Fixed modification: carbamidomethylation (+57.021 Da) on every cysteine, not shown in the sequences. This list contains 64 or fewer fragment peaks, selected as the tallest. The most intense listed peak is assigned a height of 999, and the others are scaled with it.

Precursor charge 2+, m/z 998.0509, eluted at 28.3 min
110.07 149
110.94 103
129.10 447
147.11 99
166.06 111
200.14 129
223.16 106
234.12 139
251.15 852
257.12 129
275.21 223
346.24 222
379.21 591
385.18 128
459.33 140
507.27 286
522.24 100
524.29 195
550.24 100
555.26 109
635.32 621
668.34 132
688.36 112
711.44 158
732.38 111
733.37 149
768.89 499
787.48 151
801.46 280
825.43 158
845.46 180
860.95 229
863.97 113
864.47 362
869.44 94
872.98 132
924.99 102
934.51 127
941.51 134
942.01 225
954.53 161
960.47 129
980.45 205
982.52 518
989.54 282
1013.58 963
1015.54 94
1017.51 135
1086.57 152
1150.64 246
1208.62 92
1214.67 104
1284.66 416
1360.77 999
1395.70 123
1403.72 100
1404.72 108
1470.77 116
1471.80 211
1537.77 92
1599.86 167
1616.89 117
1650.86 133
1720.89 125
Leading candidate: LHQQQPLHPEWAALAKK, 99%
Monoisotopic mass: 1994.0850 Da; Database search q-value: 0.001; Protein: Methylmalonyl-CoA mutase, mitochondrial (MMUT, P22033); Cleavage: one end was not made by the enzyme; Stretches of unproven order: P9-E10, W11-A12
Peak assignments: 1360.77 y12 | 1013.58 y9 | 251.15 b2 | 635.32 b5 | 379.21 b3 | 982.52 b8 | 768.89 b13^2+ | 129.10 y1-H2O | 864.47 y15-NH3^2+ | 507.27 b4 | 989.54 p-NH3^2+ | 1150.64 y10 | 860.95 b15^2+ | 942.01 y16^2+ isotope | 275.21 y2 | 346.24 y3 | 1471.80 y13-NH3 | 845.46 b7 | 1599.86 y14-NH3 | 954.53 a8 | 825.43 b14^2+ | 787.48 y7 | 733.37 b12^2+ | 110.07 imm(H) | 459.33 y4 | 941.51 y16^2+ | 668.34 int PEWAAL | 872.98 y15^2+ | 200.14 int AK | 257.12 int QQ | 385.18 int QQQ | 1720.89 b15 | 1616.89 y14 | 863.97 y15-H2O^2+ | 732.38 b6 | 555.26 int PEWAA | 223.16 a2 | 924.99 b16^2+ | 522.24 int HQQQ | 550.24 int HPEW | 147.11 y1 | 1208.62 b10

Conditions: organism=Homo sapiens. Sample details: material: right atrium biopsy; clinical group: mitral valve regurgitation; fraction: 4. Peptides were produced with trypsin as the protease. Setup: Q Exactive, HCD.